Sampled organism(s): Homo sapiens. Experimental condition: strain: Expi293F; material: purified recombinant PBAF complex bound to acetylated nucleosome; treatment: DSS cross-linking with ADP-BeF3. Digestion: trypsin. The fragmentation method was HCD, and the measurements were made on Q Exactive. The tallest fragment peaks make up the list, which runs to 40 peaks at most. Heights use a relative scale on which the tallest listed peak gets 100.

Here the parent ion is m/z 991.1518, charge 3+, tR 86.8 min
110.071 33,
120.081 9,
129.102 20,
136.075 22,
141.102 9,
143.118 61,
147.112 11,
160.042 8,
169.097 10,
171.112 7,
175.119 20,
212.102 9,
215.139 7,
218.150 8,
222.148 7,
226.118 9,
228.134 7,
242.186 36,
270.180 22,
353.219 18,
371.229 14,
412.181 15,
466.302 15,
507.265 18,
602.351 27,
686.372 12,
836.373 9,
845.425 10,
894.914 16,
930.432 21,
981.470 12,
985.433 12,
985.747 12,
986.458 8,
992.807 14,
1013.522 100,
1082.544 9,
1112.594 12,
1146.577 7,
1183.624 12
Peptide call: [Carbamidomethyl]-IVTISDPNNAGC[Carbamidomethyl]SATMVAVPAGADPSTVAK - tentative
Neutral mass: 2970.434 Da
Assignments:
110.071 33 "unknown",
120.081 9 "unknown",
129.102 20 "y1-H2O+",
136.075 22 "unknown",
141.102 9 "int PA-CO",
143.118 61 "a1+",
147.112 11 "y1+",
160.042 8 "unknown",
169.097 10 "int PA",
171.112 7 "b1+",
175.119 20 "unknown",
212.102 9 "int PN",
215.139 7 "int TI",
218.150 8 "y2+",
222.148 7 "unknown",
226.118 9 "int PAG",
228.134 7 "unknown",
242.186 36 "a2+",
270.180 22 "b2+",
353.219 18 "b3-H2O+",
371.229 14 "b3+",
412.181 15 "int PAGAD",
466.302 15 "b4-H2O+",
507.265 18 "y11++",
602.351 27 "y6+",
686.372 12 "b6+",
836.373 9 "unknown",
845.425 10 "y9+",
894.914 16 "unknown",
930.432 21 "unknown",
981.470 12 "unknown",
985.433 12 "unknown",
985.747 12 "unknown",
986.458 8 "unknown",
992.807 14 "unknown",
1013.522 100 "y11+",
1082.544 9 "b10+",
1112.594 12 "y12+",
1146.577 7 "unknown",
1183.624 12 "y13+"